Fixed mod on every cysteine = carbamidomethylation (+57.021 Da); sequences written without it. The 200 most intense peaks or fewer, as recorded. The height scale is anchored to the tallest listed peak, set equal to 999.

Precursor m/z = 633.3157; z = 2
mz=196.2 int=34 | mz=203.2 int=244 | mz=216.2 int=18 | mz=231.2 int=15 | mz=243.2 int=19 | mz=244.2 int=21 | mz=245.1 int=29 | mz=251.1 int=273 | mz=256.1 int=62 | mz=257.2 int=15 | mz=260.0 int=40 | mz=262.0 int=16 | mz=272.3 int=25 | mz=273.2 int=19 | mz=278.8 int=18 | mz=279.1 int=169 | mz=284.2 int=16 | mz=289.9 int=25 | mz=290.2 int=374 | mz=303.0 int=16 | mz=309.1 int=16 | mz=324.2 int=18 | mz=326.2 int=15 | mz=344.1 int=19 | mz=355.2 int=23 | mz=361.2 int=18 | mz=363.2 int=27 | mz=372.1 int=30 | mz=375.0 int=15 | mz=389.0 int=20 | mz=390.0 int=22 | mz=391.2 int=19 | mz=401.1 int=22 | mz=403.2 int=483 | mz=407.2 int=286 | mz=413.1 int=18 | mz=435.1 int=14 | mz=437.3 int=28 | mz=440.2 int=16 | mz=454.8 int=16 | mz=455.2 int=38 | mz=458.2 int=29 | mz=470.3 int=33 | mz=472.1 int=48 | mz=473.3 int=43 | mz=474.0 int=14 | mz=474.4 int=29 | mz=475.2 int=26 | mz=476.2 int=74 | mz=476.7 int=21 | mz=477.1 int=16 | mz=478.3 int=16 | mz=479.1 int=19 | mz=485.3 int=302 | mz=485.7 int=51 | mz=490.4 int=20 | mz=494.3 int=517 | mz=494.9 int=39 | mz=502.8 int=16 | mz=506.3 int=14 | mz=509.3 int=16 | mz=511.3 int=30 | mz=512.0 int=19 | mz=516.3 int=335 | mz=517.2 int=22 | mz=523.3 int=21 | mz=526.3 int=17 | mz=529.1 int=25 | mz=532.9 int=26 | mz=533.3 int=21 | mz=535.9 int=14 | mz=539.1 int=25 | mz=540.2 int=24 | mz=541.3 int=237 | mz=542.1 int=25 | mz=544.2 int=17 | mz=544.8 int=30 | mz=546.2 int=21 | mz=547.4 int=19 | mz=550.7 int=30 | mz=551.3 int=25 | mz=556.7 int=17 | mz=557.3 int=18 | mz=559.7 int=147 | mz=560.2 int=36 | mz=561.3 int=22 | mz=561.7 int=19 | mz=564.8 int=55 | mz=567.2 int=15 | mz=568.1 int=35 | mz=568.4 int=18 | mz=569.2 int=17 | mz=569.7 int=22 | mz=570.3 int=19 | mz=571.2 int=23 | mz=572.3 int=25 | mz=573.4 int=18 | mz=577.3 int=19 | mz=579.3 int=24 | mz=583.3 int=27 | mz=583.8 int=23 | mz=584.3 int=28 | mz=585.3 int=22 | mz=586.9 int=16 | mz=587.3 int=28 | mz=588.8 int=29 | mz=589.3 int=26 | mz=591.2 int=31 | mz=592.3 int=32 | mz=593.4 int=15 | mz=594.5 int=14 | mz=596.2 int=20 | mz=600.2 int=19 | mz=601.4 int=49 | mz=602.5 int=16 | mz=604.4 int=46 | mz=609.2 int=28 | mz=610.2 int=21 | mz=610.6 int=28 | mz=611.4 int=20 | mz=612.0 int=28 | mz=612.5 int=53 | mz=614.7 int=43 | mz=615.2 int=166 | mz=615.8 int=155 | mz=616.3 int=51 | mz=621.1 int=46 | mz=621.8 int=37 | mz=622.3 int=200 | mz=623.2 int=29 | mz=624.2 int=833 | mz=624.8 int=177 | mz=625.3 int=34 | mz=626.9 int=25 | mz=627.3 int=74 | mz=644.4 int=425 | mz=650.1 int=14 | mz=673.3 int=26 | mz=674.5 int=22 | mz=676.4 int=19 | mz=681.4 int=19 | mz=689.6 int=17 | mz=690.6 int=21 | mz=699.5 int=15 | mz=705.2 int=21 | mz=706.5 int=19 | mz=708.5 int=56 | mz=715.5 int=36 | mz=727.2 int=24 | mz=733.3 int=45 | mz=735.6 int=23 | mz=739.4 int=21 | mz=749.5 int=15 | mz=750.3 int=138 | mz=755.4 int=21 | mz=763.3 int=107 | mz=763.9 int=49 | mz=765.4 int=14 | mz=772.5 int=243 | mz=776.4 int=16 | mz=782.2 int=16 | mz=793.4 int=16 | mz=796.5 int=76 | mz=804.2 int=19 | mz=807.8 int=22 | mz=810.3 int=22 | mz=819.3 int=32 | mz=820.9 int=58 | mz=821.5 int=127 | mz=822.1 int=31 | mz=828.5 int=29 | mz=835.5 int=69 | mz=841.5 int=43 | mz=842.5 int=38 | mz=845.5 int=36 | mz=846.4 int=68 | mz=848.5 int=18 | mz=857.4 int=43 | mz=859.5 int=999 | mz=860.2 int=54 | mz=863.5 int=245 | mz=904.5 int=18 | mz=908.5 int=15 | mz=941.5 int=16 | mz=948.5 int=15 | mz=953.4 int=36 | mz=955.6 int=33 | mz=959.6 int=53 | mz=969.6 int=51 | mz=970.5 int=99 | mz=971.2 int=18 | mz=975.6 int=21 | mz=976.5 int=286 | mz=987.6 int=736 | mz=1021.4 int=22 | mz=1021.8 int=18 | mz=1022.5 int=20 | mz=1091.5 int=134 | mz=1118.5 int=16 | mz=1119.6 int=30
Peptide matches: {"FMQSQQLLDR": "99%"}
Chemical formula: C54H88N16O17S
Theoretical neutral mass: 1264.6234 Da
Precursor mass error: -5.2 ppm
Intensity explained: 59%
Cleavages seen: 9 of 9
Organism: Prymnesium parvum
Observed mass: 1264.617 Da
Order not shown by the fragments: none
Peak identities:
290.2 y2
403.2 y3
516.3 y4
644.4 y5
772.5 y6
859.5 y7
987.6 y8
559.7 y9++
279.1 b2
407.2 b3
494.3 b4
622.3 b5
750.3 b6
863.5 b7
976.5 b8
1091.5 b9
627.3 y5-NH3
755.4 y6-NH3
969.6 y8-H2O
970.5 y8-NH3
485.3 y8-H2O++
476.2 b4-H2O
604.4 b5-H2O
733.3 b6-NH3
845.5 b7-H2O
846.4 b7-NH3
251.1 a2
624.2 parent-H2O++
517.2 y4 isotope
623.2 b5 isotope

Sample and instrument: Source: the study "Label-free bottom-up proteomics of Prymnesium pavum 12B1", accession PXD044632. In terms of species, the sample is from Prymnesium parvum. Cleavage enzyme: trypsin. Fragmentation by CID; spectra measured on Orbitrap Fusion. Fragment m/z values are accurate only to about 0.5.